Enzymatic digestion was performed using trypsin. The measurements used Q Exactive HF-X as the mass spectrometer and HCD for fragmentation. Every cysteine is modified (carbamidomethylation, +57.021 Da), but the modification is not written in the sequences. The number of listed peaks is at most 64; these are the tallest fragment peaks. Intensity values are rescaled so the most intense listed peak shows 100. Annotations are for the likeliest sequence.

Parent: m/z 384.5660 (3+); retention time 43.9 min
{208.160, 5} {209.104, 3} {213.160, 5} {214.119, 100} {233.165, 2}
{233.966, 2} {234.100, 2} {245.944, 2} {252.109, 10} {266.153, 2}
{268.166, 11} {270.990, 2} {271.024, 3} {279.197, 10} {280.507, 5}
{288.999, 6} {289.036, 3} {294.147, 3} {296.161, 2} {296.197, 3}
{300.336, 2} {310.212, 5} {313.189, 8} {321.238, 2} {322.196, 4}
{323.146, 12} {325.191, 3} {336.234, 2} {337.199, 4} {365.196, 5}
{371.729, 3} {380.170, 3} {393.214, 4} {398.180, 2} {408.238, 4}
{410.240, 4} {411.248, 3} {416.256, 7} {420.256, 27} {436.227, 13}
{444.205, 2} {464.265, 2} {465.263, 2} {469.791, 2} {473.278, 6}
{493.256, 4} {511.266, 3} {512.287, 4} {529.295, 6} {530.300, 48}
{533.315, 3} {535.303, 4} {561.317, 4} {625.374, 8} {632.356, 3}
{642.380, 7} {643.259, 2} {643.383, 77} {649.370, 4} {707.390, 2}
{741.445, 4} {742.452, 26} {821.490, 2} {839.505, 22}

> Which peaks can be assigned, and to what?
mz,ion
208.160,y2 +GK(+4)
279.197,y3 +A
416.256,y4 +H
473.278,y5 +G
530.300,y6 +G
643.383,y7 +I
322.196,y7 2+
742.452,y8 +V
371.729,y8 2+
839.505,y9 +P
420.256,y9 2+
280.507,y9 3+
469.791,y10 2+ +V
214.119,b2 +VN
313.189,b3 +V
410.240,b4 +P
296.161,b3-NH3
393.214,b4-NH3
209.104,int. HA
213.160,int. VI
252.109,int. GGH
296.197,int. VPV
310.212,int. PVI
323.146,int. GGHA
365.196,int. IGGH
561.317,int. PVIGGH

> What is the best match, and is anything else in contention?
VNVPVIGGHAGK(+4)
Conf.: 99%